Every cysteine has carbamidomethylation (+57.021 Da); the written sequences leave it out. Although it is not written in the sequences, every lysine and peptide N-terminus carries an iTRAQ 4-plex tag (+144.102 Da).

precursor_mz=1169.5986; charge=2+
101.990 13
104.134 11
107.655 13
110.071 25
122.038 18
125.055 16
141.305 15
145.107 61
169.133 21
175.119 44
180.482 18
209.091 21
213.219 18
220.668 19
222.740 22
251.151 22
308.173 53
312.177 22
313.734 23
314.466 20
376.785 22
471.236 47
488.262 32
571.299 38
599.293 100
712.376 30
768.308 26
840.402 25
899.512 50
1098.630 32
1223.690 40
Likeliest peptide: YYQLGCWGPGLPLYTLHR (90%)
Mods: only the fixed ones
Molecular formula: C108[13C]3H160N27[15N]O26S
Calculated mass: 2337.1850 Da
Error: -1.0 ppm
Explained intensity: 51%
Bonds covered: 8 of 17
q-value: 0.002
Neutral mass: 2337.183 Da
Fragment annotation:
mz,ion
110.071,imm. H
175.119,y1
251.151,internal-LH
308.173,b1
312.177,y2
471.236,b2
571.299,a3
599.293,b3
712.376,b4
899.512,y7
1223.690,y11

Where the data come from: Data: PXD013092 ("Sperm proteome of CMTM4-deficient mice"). Taxonomy: Mus musculus. Recorded for this sample: material: sperm; itraq mix: Cmtm4 knockout and wild type. Proteolytic enzyme: trypsin. Data acquired on Q Exactive.